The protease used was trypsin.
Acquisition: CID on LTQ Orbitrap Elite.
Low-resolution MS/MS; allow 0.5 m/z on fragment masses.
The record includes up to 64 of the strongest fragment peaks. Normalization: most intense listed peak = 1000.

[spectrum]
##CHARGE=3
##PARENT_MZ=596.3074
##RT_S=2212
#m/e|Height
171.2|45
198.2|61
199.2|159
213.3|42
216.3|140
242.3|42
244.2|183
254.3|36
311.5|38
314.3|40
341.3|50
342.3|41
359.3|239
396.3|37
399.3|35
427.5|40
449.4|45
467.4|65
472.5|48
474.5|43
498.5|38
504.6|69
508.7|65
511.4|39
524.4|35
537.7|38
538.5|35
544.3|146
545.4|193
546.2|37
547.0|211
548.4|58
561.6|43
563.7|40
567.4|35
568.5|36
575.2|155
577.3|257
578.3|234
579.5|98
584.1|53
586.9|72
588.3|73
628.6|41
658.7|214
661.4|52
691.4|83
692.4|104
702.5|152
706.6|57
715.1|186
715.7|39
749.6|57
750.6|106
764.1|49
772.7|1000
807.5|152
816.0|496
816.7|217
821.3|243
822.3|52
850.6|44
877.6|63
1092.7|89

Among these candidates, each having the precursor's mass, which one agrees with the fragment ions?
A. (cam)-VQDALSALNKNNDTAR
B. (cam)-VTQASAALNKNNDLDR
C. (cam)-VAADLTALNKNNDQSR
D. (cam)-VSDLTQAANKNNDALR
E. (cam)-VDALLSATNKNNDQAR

Best fit: D
Matching b and y ions: 3 for A, 6 for B, 2 for C, 13 for D and 2 for E.

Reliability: fairly confident
Marked peaks:
- 474.5: y4
- 588.3: y5
- 702.5: y6
- 544.3: y10^2
- 658.7: y12^2
- 772.7: y14^2
- 816.0: y15^2
- 244.2: b2
- 472.5: b4
- 750.6: b14^2
- 216.3: a2
- 545.4: a5
- 359.3: y3 or b3
- 715.1: b13^2 or y13^2